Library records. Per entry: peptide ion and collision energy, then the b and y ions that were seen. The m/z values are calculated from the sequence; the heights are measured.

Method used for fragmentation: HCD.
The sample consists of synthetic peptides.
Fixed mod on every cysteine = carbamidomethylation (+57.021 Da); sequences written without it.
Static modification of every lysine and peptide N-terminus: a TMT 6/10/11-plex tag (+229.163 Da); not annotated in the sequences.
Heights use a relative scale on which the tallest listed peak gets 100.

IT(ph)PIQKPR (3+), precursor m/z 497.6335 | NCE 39
175.119	13	y1
272.172	13	y2
315.218	2	y3 2+
343.254	12	b1
379.248	10	y4 2+
435.790	2	y5 2+
484.316	100	y6 2+
524.268	4	b2
757.488	5	y4
870.572	2	y5
967.625	3	y6

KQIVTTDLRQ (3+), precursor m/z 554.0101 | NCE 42
147.076	11	y1
294.218	14	b1 2+
303.178	4	y2
358.247	44	b2 2+
414.789	39	b3 2+
416.262	100	y3
464.323	26	b4 2+
514.847	12	b5 2+
531.289	2	y4
565.371	6	b6 2+
587.428	6	b1
622.884	76	b7 2+
632.336	2	y5
679.426	6	b8 2+
715.487	4	b2
733.384	7	y6
828.571	2	b3
832.452	7	y7
945.536	4	y8
1073.595	3	y9

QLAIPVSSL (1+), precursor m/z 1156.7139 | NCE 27
358.229	5	b1
471.313	7	b2
502.287	6	y5
542.350	30	b3
615.371	2	y6
655.434	100	b4
752.487	1	b5
851.555	8	b6
938.587	4	b7
1025.619	2	b8

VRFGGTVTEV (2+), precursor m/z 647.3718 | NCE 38
118.086	10	y1
247.129	7	y2
329.239	5	b1
348.177	9	y3
373.729	2	b5 2+
424.253	33	b6 2+
473.787	45	b7 2+
485.340	6	b2
524.311	72	b8 2+
588.832	100	b9 2+
689.430	2	b4
746.451	3	b5
847.499	27	b6
946.567	21	b7
965.505	3	y9
1047.615	14	b8
1176.657	7	b9

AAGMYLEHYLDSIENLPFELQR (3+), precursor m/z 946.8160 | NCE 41
175.119	28	y1
301.207	16	b1
303.178	5	y2
372.244	12	b2
416.262	15	y3
429.266	21	b3
545.304	5	y4
551.781	46	b8 2+
560.306	70	b4
633.313	12	b9 2+
689.855	2	b10 2+
692.373	5	y5
723.370	98	b5
747.368	9	b11 2+
789.425	37	y6
790.884	4	b12 2+
836.454	52	b6
902.509	7	y7
965.496	100	b7
1016.552	15	y8
1102.555	4	b8
1145.595	11	y9
1258.679	5	y10
1345.711	15	y11
1460.738	9	y12
1573.822	7	y13
1736.885	4	y14

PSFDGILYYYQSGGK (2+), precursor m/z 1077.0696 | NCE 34
376.276	23	y1
414.255	16	b2
433.297	15	y2
490.319	27	y3
561.323	13	b3
577.351	41	y4
676.350	100	b4
705.409	21	y5
733.372	18	b5
846.456	36	b6
868.473	29	y6
959.540	32	b7
1031.536	28	y7
1122.603	23	b8
1194.599	22	y8
1285.667	12	b9
1307.683	18	y9
1420.767	3	y10
1448.730	5	b10
1477.789	25	y11
1576.788	4	b11
1592.816	3	y12
1777.864	2	b14

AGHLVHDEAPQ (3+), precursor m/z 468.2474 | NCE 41
147.076	28	y1
244.129	62	y2
248.147	11	b3 2+
301.207	5	b1
304.690	14	b4 2+
358.229	9	b2
422.753	27	b6 2+
480.267	100	b7 2+
495.288	59	b3
544.788	73	b8 2+
580.307	19	b9 2+
608.372	66	b4
707.440	77	b5
844.499	2	b6

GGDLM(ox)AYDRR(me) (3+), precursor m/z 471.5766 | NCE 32
173.121	100	y2 2+
189.135	16	y1
230.635	2	y3 2+
312.167	4	y4 2+
344.213	1	b2
345.236	9	y2
347.685	10	y5 2+
421.203	1	y6 2+
459.240	89	b3
477.745	27	y7 2+
572.324	39	b4
612.798	5	b9 2+
623.326	2	y4
694.363	1	y5
719.360	4	b5
790.397	2	b6
1068.487	6	b8

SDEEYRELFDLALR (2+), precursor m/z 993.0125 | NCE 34
175.119	47	y1
432.229	19	b2
472.324	100	y4
561.272	5	b3
587.351	4	y5
648.359	17	y10 2+
690.314	18	b4
712.880	7	y11 2+
734.420	4	y6
757.354	31	b10 2+
777.402	67	y12 2+
813.896	5	b11 2+
847.504	6	y7
849.415	18	b12 2+
905.957	5	b13 2+
1295.711	5	y10
1513.701	42	b10
1810.906	10	b13

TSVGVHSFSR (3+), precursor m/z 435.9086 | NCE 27
175.119	11	y1
262.151	3	y2
317.159	88	y5 2+
366.693	5	y6 2+
395.204	8	y7 2+
405.737	30	b6 2+
409.219	18	y3
418.250	8	b2
444.738	3	y8 2+
449.253	14	b7 2+
496.251	100	y4
517.318	4	b3
566.303	3	b9 2+
574.340	37	b4
633.310	42	y5
673.408	51	b5
732.379	2	y6
789.400	5	y7

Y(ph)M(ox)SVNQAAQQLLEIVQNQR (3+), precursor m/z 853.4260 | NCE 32
175.119	23	y1
303.178	23	y2
417.220	50	y3
545.279	82	y4
644.347	69	y5
757.432	72	y6
806.336	61	b4
886.474	100	y7
920.379	32	b5
999.558	97	y8
1048.437	39	b6
1112.642	57	y9
1119.474	55	b7
1190.511	55	b8
1240.701	26	y10
1318.570	22	b9
1368.759	16	y11

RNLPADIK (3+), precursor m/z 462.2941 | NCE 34
193.639	3	b1 2+
250.661	14	b2 2+
307.203	8	b3 2+
355.729	7	b4 2+
376.276	31	y1
386.742	9	y5 2+
391.248	7	b5 2+
443.284	4	y6 2+
448.761	100	b6 2+
489.360	46	y2
500.314	2	b2
505.303	4	b7 2+
604.387	18	y3
613.398	3	b3
675.424	12	y4
772.477	9	y5
885.561	2	y6
896.515	5	b6

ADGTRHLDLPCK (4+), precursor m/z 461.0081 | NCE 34
317.183	24	y3 2+
365.706	3	b5 2+
365.863	25	b8 3+
376.276	17	y1
416.234	4	b2
434.235	8	b6 2+
490.777	3	b7 2+
536.306	29	y2
548.291	100	b8 2+
604.833	17	b9 2+
633.359	14	y3
634.361	4	y8 2+

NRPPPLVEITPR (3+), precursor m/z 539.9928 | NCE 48
175.119	90	y1
250.661	21	b2 2+
272.172	79	y2
299.187	31	b3 2+
344.213	59	b1
347.714	38	b4 2+
373.219	24	y3
396.240	69	b5 2+
452.782	100	b6 2+
462.779	3	y8 2+
486.303	59	y4
500.314	31	b2
502.316	62	b7 2+
511.306	14	y9 2+
566.837	97	b8 2+
615.346	41	y5
623.379	7	b9 2+
714.414	38	y6
791.473	3	b5
827.499	21	y7
904.557	14	b6
924.551	38	y8
1003.625	3	b7
1021.604	14	y9
1118.657	17	y10
1132.668	10	b8